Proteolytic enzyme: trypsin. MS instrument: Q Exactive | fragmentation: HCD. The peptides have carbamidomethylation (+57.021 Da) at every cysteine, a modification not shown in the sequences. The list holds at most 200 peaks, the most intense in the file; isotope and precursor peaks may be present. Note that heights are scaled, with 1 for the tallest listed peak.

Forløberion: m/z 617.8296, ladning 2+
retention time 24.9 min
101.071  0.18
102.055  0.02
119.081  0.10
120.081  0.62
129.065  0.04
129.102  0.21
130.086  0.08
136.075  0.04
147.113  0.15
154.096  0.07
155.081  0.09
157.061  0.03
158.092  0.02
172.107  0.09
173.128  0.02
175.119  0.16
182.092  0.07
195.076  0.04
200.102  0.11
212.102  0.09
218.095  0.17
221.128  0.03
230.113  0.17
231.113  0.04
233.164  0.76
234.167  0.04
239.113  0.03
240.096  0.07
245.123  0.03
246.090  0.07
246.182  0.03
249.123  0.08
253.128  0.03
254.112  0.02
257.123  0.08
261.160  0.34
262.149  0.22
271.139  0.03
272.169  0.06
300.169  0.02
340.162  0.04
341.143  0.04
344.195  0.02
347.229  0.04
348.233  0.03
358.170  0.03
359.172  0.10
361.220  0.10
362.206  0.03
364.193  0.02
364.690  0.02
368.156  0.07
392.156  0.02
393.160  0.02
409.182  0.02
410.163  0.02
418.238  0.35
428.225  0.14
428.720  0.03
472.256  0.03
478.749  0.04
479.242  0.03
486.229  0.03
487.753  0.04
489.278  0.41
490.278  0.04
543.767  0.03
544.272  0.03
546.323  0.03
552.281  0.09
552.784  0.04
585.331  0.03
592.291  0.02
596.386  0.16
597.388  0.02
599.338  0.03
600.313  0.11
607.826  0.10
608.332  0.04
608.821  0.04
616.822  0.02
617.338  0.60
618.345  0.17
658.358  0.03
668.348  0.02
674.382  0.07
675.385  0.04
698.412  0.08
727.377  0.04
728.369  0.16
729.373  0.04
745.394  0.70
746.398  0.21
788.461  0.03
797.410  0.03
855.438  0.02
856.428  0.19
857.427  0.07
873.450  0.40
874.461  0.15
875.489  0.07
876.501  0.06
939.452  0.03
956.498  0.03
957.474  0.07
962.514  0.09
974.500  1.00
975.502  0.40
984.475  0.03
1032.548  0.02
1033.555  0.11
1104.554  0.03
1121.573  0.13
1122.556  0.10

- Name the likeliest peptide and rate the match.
    IFTQQQAGVSR, 99%

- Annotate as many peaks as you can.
  175.119: y1 | 262.149: y2 | 361.220: y3 | 418.238: y4 | 489.278: y5 | 745.394: y7 | 873.450: y8 | 974.500: y9 | 487.753: y9^2+ | 1121.573: y10 | 261.160: b2 | 362.206: b3 | 158.092: y1-17 | 245.123: y2-17 | 300.169: y6-18^2+ | 727.377: y7-18 | 364.193: y7-18^2+ | 364.690: y7-17^2+ | 855.438: y8-18 | 428.225: y8-18^2+ | 428.720: y8-17^2+ | 957.474: y9-17 | 478.749: y9-18^2+ | 479.242: y9-17^2+ | 1104.554: y10-17 | 552.281: y10-18^2+ | 344.195: b3-18 | 472.256: b4-18 | 600.313: b5-18 | 728.369: b6-18 | 856.428: b8-18 | 233.164: a2 | 608.821: prec-18^2+ | 129.065: internal AG | 172.107: internal QA-28 | 200.102: internal QA | 212.102: internal TQ-18 | 221.128: internal FT-28 | 230.113: internal TQ | 231.113: internal FT-18 | 249.123: internal FT | 257.123: internal QQ | 340.162: internal TQQ-18 | 358.170: internal TQQ | 486.229: internal TQQQ | 101.071: Q immonium | 120.081: F immonium | 234.167: a2 13C | 490.278: y5 13C | 552.784: y10-18^2+ 13C | 729.373: b6-18 13C | 746.398: y7 13C | 857.427: b8-18 13C | 874.461: y8 13C | 975.502: y9 13C